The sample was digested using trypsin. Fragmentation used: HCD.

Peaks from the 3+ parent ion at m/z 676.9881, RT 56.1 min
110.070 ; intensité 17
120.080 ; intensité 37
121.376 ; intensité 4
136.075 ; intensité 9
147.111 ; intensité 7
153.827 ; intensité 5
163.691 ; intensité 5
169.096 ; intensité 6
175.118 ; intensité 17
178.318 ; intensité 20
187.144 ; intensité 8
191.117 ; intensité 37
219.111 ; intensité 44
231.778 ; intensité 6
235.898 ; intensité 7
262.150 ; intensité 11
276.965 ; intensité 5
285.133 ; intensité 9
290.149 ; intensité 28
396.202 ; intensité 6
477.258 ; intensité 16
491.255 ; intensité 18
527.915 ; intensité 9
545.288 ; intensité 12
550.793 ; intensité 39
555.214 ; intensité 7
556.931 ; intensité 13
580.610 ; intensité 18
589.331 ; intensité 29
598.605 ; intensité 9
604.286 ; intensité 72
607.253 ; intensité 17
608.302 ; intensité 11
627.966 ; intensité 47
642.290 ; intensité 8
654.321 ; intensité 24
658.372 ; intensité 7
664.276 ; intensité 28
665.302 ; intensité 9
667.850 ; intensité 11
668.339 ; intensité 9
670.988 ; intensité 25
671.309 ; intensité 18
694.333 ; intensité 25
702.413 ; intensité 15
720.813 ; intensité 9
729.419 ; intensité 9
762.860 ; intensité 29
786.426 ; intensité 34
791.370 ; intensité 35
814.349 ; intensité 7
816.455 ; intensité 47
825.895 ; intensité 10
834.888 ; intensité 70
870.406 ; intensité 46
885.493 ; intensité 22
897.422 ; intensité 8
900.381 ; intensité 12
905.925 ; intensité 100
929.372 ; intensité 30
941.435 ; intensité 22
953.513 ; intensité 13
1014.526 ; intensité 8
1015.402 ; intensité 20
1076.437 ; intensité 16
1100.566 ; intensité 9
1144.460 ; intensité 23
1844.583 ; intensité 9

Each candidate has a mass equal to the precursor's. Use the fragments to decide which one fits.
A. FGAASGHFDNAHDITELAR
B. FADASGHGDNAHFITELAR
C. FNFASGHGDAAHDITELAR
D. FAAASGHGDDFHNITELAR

Choose D, FAAASGHGDDFHNITELAR. Matched b and y ions by option: 6 for A, 8 for B, 6 for C and 24 for D.

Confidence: near certain, 99%
Fragment matches:
y1 175.118
y5 589.331
y6 702.413
y7 816.455
y8 953.513
y8(2+) 477.258
y9(2+) 550.793
y10(2+) 608.302
y12(2+) 694.333
y13(2+) 762.860
y14(2+) 791.370
y15(2+) 834.888
y16(2+) 870.406
y16(3+) 580.610
y17(2+) 905.925
y17(3+) 604.286
y18(2+) 941.435
y18(3+) 627.966
b2 219.111
b3 290.149
b7 642.290
b9 814.349
b10 929.372
b11 1076.437
b12(2+) 607.253
b13(2+) 664.276
b14(2+) 720.813
a2 191.117
p-18(3+) 670.988
p-17(3+) 671.309
internal-FH 285.133
immonium H 110.070
immonium F 120.080